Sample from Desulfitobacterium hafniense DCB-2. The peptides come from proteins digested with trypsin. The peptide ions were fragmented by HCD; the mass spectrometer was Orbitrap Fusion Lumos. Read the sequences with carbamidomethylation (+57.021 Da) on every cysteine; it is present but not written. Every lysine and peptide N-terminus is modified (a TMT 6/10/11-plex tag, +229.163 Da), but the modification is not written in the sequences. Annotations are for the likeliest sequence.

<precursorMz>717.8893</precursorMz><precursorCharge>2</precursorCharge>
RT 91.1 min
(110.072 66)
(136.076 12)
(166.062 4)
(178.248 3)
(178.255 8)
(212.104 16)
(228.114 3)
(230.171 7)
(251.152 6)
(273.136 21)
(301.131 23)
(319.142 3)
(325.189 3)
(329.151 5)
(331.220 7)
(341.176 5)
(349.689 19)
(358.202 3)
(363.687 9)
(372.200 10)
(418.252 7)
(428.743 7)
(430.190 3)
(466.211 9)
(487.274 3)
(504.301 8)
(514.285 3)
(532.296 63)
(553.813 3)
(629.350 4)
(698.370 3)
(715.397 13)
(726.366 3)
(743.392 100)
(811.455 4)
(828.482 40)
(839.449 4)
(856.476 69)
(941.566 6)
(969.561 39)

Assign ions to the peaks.
329.151: y2+ +YF | 466.211: y3+ +H | 331.220: b1+ +T | 418.252: b2+ +S | 532.296: b3+ +N | 629.350: b4+ +P | 743.392: b5+ +N | 856.476: b6+ +I | 969.561: b7+ +I | 553.813: b8++ +H | 514.285: b3-H2O+ | 726.366: b5-NH3+ | 839.449: b6-NH3+ | 504.301: a3+ | 715.397: a5+ | 828.482: a6+ | 941.566: a7+ | 212.104: int. NP | 251.152: int. IH | 273.136: int. HY-CO | 301.131: int. HY | 325.189: int. PNI | 110.072: imm H | 136.076: imm Y | 230.171: whole tag

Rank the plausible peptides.
TSNPNIIHYF
Match confidence: secure

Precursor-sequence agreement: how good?
Calculated m/z: 717.8826; error: +9.4 ppm.